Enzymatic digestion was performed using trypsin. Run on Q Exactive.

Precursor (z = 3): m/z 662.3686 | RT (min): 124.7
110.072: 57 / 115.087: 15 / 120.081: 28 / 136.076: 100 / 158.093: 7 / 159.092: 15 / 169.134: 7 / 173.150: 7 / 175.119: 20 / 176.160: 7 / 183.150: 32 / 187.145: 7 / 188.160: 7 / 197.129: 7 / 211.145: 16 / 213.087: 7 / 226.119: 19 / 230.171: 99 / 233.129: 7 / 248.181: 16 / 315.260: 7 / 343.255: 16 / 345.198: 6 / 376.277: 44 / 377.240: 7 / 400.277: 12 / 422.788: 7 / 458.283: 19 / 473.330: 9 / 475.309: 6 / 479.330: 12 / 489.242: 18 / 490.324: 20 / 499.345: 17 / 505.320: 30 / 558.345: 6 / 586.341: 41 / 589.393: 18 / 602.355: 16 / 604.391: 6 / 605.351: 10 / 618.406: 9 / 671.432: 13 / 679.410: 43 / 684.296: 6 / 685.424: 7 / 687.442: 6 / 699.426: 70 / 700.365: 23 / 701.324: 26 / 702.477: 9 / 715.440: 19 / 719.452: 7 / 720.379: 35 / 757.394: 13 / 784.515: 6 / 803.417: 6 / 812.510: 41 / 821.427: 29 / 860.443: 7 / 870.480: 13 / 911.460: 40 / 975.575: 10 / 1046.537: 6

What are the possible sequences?
[TMT6plex]-LDQLIYVPLPDENAR
Estimated confidence: 99%

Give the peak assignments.
136.076 = Y immonium, 158.093 = y1-NH3, 175.119 = y1, 230.171 = intact tag, 315.260 = a1, 343.255 = b1, 458.283 = b2, 489.242 = y4, 558.345 = a3, 586.341 = b3, 671.432 = a4, 684.296 = y6-NH3, 699.426 = b4, 701.324 = y6, 784.515 = a5, 812.510 = b5, 911.460 = y8, 975.575 = b6